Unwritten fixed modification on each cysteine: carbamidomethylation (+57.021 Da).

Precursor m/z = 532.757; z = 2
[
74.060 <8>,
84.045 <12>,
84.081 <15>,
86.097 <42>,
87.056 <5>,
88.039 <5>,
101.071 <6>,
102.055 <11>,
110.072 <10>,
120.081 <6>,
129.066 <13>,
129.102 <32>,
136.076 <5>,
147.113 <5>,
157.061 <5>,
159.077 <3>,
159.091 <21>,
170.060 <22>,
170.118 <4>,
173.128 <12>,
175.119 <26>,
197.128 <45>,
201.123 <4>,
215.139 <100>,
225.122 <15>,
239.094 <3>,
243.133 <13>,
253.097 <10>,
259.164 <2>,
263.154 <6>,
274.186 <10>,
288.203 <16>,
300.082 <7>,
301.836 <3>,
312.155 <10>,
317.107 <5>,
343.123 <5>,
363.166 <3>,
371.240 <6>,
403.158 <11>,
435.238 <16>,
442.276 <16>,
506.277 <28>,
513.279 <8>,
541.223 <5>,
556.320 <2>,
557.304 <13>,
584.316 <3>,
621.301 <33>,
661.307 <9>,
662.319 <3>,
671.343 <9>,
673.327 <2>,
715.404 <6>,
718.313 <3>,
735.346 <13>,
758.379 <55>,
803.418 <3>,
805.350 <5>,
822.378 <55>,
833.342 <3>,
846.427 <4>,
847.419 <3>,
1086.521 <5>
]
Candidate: EISNDAM(ox)IR, probability 99%
Modifications: oxidation on M7 | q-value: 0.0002 | Protein match: Isochorismatase-like domain-containing protein (SMACR_06694, A0A8S8ZKN8) | Position in protein: 200-208 | Protein's organism: Sordaria macrospora
Labelled peaks: immonium E-H2O at 84.045; immonium L/I at 86.097; immonium N at 87.056; immonium D at 88.039; a1 at 102.055; int IS-CO at 173.128; y1 at 175.119; int IS at 201.123; a2 at 215.139; b2-H2O at 225.122; b2 at 243.133; y2 at 288.203; b3-H2O at 312.155; int SND at 317.107; y3-CH4SO at 371.240; y3 at 435.238; y4-CH4SO at 442.276; y4 at 506.277; b5-H2O at 541.223; y5-CH4SO at 557.304; y5 at 621.301; y6-CH4SO at 671.343; y6-NH3 at 718.313; y6 at 735.346; y7-CH4SO at 758.379; y7-NH3 at 805.350; y7 at 822.378

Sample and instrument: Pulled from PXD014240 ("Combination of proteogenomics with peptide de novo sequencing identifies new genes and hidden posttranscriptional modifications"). Material from Sordaria macrospora was analysed. Sample details: strain: R19027 (wild type); genotype: wild type; genome: PRJNA391581; material: mycelium; time: 7 days; medium: BMM liquid medium; method: trypsin digestion, pH 8. The sample was digested using trypsin.